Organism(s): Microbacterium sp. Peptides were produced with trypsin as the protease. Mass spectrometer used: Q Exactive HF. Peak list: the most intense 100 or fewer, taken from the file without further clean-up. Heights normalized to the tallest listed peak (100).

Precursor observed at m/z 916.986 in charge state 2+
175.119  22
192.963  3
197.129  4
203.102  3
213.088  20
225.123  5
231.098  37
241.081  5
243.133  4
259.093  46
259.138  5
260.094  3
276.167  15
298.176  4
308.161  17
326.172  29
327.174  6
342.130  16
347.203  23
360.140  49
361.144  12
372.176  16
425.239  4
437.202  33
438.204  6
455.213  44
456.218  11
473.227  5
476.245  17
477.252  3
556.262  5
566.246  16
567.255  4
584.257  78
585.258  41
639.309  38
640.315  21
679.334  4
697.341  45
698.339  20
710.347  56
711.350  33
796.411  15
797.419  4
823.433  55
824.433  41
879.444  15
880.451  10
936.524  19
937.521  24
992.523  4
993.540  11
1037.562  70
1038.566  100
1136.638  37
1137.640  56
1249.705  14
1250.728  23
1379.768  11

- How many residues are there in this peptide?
  Number of residues: 16.

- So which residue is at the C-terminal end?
  It is arginine (R).

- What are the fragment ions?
  y1 at 175.119, y2 at 276.167, y3 at 347.203, y4 at 476.245, y5 at 639.309, y6 at 710.347, y7 at 823.433, y8 at 936.524, y9 at 1037.562, y10 at 1136.638, y11 at 1249.705, b2 at 225.123, b3 at 326.172, b4 at 455.213, b5 at 584.257, b6 at 697.341, b7 at 796.411, y2-NH3 at 259.138, b3-H2O at 308.161, b4-H2O at 437.202, b5-H2O at 566.246, b6-H2O at 679.334, b8-H2O at 879.444, b9-H2O at 992.523, a2 at 197.129, a3 at 298.176, a5 at 556.262, int. TE-CO at 203.102, int. TE-H2O at 213.088, int. TE at 231.098, int. EE-H2O at 241.081, int. EL at 243.133, int. EE at 259.093, int. TEE-H2O at 342.130, int. TEE at 360.140, int. EEL at 372.176, int. LTEE at 473.227, int. EE isotope at 260.094, b3 isotope at 327.174, int. TEE isotope at 361.144, b4-H2O isotope at 438.204, b4 isotope at 456.218, y4 isotope at 477.252, b5-H2O isotope at 567.255, b5 isotope at 585.258, y5 isotope at 640.315, b6 isotope at 698.339, y6 isotope at 711.350, b7 isotope at 797.419, y7 isotope at 824.433, b8-H2O isotope at 880.451

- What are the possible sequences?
  [Gln->pyro-Glu]-QLTEELVTLLAYEATR
Match confidence: 99%
Close rivals: none in contention

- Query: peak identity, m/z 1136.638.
  The identity of the m/z 1136.638 peak is y10: the last 10 residues (VTLLAYEATR), charge 1+.

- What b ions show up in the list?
  b2, b3, b4, b5, b6 and b7.